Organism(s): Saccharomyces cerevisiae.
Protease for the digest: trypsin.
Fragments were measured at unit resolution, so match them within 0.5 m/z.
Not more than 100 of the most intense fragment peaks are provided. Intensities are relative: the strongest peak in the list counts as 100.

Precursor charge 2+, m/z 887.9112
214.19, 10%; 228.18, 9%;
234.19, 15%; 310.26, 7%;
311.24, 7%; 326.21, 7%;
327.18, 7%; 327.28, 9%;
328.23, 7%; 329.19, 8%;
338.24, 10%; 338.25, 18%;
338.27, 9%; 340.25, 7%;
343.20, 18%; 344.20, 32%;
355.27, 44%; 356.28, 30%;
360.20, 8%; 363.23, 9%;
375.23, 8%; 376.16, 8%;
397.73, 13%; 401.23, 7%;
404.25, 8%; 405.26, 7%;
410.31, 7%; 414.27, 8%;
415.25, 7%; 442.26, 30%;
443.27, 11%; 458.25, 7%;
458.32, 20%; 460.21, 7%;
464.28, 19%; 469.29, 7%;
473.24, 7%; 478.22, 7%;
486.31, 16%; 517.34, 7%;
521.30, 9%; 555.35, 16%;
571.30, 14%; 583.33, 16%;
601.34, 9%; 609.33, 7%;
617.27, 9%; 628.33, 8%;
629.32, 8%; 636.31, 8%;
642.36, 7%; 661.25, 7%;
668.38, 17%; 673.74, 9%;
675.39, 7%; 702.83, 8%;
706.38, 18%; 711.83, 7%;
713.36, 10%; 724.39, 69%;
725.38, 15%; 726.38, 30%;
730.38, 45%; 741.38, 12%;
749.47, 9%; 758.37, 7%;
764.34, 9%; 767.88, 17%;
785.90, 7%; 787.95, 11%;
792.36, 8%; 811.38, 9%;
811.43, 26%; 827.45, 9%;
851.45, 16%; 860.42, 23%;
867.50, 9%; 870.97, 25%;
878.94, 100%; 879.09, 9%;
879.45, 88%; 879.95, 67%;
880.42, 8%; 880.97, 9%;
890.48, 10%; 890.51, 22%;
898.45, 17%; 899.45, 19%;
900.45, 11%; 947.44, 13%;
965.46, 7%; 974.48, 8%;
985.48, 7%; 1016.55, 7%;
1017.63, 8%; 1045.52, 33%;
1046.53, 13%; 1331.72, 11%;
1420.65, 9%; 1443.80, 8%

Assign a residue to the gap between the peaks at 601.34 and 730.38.
The step is 129.04; glutamate (E) has residue mass 129.04 and matches it.

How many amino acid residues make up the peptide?
Peptide length = 15 residues.

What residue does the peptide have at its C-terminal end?
Lysine [K].

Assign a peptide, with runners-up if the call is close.
QLIMDEFSSPYTESK (prob. 0.99)

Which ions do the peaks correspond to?
214.19 = a2 | 234.19 = y2 | 327.28 = a3 | 338.25 = b3-NH3 | 355.27 = b3 | 363.23 = y3 | 458.32 = a4 | 464.28 = y4 | 469.29 = b4-NH3 | 486.31 = b4 | 583.33 = b5-H2O | 601.34 = b5 | 609.33 = y5-H2O | 706.38 = y6-H2O | 713.36 = b6-NH3 | 724.39 = y6 | 725.38 = y6 13C | 730.38 = b6 | 758.37 = y13-H2O(2+) | 811.43 = y7 | 860.42 = b7-NH3 | 878.94 = parent-H2O(2+) | 898.45 = y8 | 947.44 = b8-NH3 | 1045.52 = y9 | 1046.53 = y9 13C | 1420.65 = y12

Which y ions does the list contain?
y2, y3, y4, y6, y7, y8, y9 and y12.

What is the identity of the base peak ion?
The peak at m/z 878.94 is the ion parent-H2O(2+), which here means the whole peptide after loss of water.